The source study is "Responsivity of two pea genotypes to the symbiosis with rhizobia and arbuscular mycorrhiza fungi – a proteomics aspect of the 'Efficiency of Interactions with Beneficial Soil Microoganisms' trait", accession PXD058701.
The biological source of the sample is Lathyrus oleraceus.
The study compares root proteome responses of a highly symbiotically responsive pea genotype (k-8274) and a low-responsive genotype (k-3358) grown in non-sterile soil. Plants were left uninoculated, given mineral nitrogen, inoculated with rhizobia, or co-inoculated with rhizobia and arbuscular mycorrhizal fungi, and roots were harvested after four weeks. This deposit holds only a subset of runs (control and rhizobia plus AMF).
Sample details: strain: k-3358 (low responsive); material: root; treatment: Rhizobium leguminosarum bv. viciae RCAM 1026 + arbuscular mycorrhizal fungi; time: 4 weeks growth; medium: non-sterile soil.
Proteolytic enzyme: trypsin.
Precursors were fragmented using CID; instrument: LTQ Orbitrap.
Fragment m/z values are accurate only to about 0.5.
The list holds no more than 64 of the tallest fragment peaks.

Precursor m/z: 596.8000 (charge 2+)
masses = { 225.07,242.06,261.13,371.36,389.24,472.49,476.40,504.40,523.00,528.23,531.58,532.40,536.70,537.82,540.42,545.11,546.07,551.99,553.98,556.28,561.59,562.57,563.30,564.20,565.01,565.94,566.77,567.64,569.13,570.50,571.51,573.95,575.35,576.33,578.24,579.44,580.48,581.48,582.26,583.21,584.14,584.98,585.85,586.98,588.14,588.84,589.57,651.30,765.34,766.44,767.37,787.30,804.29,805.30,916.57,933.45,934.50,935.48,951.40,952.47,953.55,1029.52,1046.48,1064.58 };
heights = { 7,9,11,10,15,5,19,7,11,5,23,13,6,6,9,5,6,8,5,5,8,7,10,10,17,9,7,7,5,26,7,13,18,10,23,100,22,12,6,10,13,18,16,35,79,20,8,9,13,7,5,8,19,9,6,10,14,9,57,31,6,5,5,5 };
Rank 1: LQGENFDKNK
How sure: high, 99%
Competing matches: none in contention
Modified residues: none; Elemental formula: C51H81N15O18; Calculated monoisotopic mass: 1191.5884 Da; Mass error: -2.5 ppm; Share of listed intensity explained: 36%; Backbone bonds with an ion: 8 of 9; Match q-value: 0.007
Fragment assignments: p-H2O++ = 588.14; y8 = 951.40; y8 M+1 = 952.47; y8++ = 476.40; b7 = 804.29; y3 = 389.24; y6 = 765.34; y2 = 261.13; y8-H2O = 933.45; y9++ = 540.42; b7 M+1 = 805.30; y5 = 651.30; b2 = 242.06; b7-NH3 = 787.30; y6 M+1 = 766.44; y4 = 504.40; b2-NH3 = 225.07; b9 = 1046.48; b9-NH3 = 1029.52